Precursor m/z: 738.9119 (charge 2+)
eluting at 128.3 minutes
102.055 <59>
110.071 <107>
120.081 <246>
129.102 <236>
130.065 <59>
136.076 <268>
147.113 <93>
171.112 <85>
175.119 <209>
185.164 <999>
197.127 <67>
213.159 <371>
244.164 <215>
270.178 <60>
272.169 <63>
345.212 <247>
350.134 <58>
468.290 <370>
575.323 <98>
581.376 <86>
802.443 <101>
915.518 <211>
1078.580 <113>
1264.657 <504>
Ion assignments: y1 +K = 147.113, y2 +P = 244.164, y3 +T = 345.212, y5 +MV = 575.323, y7 +NI = 802.443, y8 +L = 915.518, y9 +Y = 1078.580, y11 +GE = 1264.657, b2 +LV = 213.159, b3 +G = 270.178, y1-H2O = 129.102, a2 = 185.164, int. GEY = 350.134, E immonium = 102.055, Y immonium = 136.076
Best match: LVGEYLNIMVTPK
Estimated confidence: very strong, 99%
Modifications: none | Formula: C68H113N15O19S | Calculated mass: 1475.8058 Da | Mass error: +2.3 ppm | Intensity explained: 74% | Termini: one end was not made by the enzyme

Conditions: Digested with trypsin. These spectra were measured on Q Exactive Plus.